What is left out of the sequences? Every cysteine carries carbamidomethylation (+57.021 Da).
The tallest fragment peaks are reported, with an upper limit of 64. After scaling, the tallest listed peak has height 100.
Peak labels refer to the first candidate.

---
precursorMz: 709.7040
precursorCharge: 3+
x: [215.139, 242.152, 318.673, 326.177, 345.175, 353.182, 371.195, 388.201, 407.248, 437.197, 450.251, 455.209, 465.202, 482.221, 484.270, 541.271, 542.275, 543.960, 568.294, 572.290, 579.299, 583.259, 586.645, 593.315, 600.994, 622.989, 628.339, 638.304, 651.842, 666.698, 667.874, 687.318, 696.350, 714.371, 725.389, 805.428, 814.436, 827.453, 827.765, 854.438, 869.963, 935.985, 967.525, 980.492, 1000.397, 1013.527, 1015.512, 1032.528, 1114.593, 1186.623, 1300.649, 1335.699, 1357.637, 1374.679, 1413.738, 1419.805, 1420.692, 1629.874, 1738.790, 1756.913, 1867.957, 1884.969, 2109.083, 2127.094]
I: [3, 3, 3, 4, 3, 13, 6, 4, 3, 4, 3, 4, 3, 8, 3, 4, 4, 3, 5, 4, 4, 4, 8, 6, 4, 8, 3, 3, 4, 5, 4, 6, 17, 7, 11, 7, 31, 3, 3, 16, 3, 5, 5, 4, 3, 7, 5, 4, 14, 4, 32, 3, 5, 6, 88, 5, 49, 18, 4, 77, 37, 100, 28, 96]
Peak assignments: 541.271 = y4 | 725.389 = y6 +AL | 854.438 = y7 +E | 967.525 = y8 +I | 484.270 = y8++ | 1114.593 = y9 +F | 593.315 = y10++ +A | 1300.649 = y11 +D | 1413.738 = y12 +L | 814.436 = y13++ +K(+86.04) | 1756.913 = y14 +E | 1884.969 = y15 +Q | 371.195 = b3 +EIQ | 714.371 = b5 +EK(+86.04) | 827.453 = b6 +L | 1013.527 = b8 +DA | 318.673 = y5-H2O++ | 805.428 = y13-H2O++ | 869.963 = y14-H2O++ | 1867.957 = y15-NH3 | 353.182 = b3-H2O | 482.221 = b4-H2O | 696.350 = b5-H2O | 572.290 = b9-NH3++ | 628.339 = b10-H2O++ | 215.139 = a2 | 2127.094 = parent | 242.152 = internal-IQ
First choice: EIQEK(+86.04)LDAFIEALHQEK [0.90]
Elemental formula: C95H151N23O32
Calculated monoisotopic mass: 2126.0895 Da
Precursor error: +0.3 ppm
Backbone bonds with an ion: 11 of 16
Measured neutral mass: 2126.090 Da
Order not fixed by the main ion series: E1-I2, A12-L13, H14-K17

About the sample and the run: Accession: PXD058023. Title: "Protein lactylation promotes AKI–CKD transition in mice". Sample origin: Mus musculus. Sample details: material: kidney. Proteolysis was carried out with trypsin. The measurements were made on timsTOF Pro. These are deconvoluted peaks, so an ion of higher charge, the precursor included, can appear at its 1+ m/z.